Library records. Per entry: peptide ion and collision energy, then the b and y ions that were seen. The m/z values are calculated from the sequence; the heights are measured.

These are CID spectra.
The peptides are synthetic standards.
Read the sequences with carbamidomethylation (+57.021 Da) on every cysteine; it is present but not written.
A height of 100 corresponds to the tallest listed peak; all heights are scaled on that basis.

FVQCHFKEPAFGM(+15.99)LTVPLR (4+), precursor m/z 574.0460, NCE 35
193.132 3 y3++
242.666 2 y4++
247.144 4 b2
293.190 3 y5++
349.732 4 y6++
359.504 1 b8+++
375.203 1 b3
385.256 72 y3
423.249 4 y7++
451.760 3 y8++
474.231 5 b7++
484.324 40 y4
525.294 1 y9++
532.576 46 b13+++
535.233 6 b4
538.753 10 b8++
541.297 1 y14+++
560.813 9 y10++
585.372 44 y5
587.279 4 b9++
603.953 100 b15+++
636.976 9 b16+++
673.860 1 y12++
683.013 6 y17+++
696.332 8 b11++
698.456 18 y6
724.843 17 b12++
798.360 67 b13++
819.361 2 b6
854.902 22 b14++
905.426 10 b15++
947.456 2 b7
954.960 5 b16++
1060.029 1 b18++

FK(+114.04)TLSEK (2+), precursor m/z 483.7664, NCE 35
147.113 3 y1
276.155 5 y2
363.187 21 y3
390.214 28 b2
410.232 8 y6++
476.271 8 y4
491.261 4 b3
577.319 100 y5
604.345 8 b4
691.377 4 b5
819.457 6 y6
820.420 10 b6

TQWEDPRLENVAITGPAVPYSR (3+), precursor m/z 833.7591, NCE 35
395.216 10 y7++
416.193 1 b3
423.727 1 y8++
474.251 3 y9++
522.267 57 y4
530.793 3 y10++
545.235 2 b4
615.846 2 y12++
621.336 10 y5
660.262 9 b5
684.831 14 b11++
692.373 3 y6
720.349 37 b12++
757.315 2 b6
776.891 63 b13++
789.425 100 y7
827.415 2 b14++
846.447 89 y8
855.926 67 b15++
904.452 5 b16++
913.416 1 b7
920.507 20 y17++
939.971 7 b17++
947.495 48 y9
978.021 2 y18++
989.505 91 b18++
1026.500 1 b8
1042.542 5 y19++
1060.579 13 y10
1119.563 3 b20++
1131.616 7 y11
1135.582 31 y20++
1155.543 3 b9
1230.684 1 y12
1269.586 1 b10
1368.654 4 b11
1439.691 3 b12
1552.775 2 b13
1710.845 3 b15

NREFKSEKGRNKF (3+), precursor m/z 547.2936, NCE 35
271.151 15 b2
294.181 5 y2
375.224 25 y6++
381.698 10 b6++
400.194 55 b3
439.746 10 y7++
446.220 15 b7++
483.262 85 y8++
510.267 85 b8++
538.778 30 b9++
564.325 15 y4
616.828 10 b10++
620.844 20 y10++
621.347 100 y5
673.850 10 b11++
675.357 100 b5
685.365 15 y11++
737.897 40 b12++
749.442 45 y6
878.484 25 y7
891.432 30 b7
965.516 15 y8

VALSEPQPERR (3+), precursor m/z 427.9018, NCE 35
171.113 9 b2
284.197 2 b3
371.229 8 b4
391.717 9 y6++
456.238 2 y7++
500.271 15 b5
556.296 100 y9++
591.815 11 y10++

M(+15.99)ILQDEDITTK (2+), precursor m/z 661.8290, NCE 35
248.160 4 y2
261.127 28 b2
349.208 20 y3
374.211 40 b3
462.292 10 y4
502.269 11 b4
531.769 8 y9++
577.319 10 y5
617.296 9 b5
706.362 15 y6
746.339 2 b6
821.389 47 y7
861.366 7 b7
949.447 69 y8
974.450 13 b8
1062.531 100 y9
1075.498 3 b9
1175.615 2 y10
1176.545 3 b10

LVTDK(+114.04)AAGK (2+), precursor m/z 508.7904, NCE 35
147.113 2 y1
204.134 8 y2
213.160 25 b2
275.171 7 y3
294.677 1 y5++
314.207 9 b3
346.208 6 y4
371.708 3 b6++
402.714 32 y7++
407.227 1 b7++
429.234 9 b4
435.738 2 b8++
452.248 49 y8++
588.346 9 y5
671.372 6 b5
703.373 11 y6
742.409 7 b6
804.421 100 y7
813.446 12 b7
870.468 6 b8
903.489 5 y8